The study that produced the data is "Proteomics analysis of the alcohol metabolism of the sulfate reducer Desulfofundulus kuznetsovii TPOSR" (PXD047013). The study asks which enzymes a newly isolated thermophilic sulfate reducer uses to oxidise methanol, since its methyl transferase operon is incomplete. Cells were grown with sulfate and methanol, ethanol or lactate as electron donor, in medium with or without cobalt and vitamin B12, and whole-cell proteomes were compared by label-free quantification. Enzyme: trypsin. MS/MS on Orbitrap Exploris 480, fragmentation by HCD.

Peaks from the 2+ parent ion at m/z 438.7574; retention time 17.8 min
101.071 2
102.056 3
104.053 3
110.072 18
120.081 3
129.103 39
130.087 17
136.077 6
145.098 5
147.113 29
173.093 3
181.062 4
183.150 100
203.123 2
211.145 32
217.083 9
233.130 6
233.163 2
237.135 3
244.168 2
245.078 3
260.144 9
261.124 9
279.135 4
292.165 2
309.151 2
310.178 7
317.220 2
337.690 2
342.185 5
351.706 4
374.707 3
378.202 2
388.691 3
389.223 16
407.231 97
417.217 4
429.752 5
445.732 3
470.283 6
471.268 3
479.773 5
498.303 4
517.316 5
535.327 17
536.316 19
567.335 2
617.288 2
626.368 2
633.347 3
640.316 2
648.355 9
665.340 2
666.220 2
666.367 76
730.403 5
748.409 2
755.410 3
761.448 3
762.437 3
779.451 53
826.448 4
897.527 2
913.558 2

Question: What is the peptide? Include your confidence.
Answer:
1. PIMKPYK: firm

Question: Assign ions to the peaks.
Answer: 104.05 imm(M) | 129.10 y1-H2O | 130.09 y1-NH3 | 136.08 imm(Y) | 147.11 y1 | 183.15 a2 | 211.15 b2 | 233.13 internal-PY-CO | 260.14 internal-MK | 261.12 internal-PY | 292.17 y2-H2O | 310.18 y2 | 342.19 b3 | 389.22 y3-H2O | 407.23 y3 | 429.75 parent-H2O++ | 470.28 b4 | 517.32 y4-H2O | 535.33 y4 | 567.34 b5 | 666.37 y5 | 730.40 b6 | 779.45 y6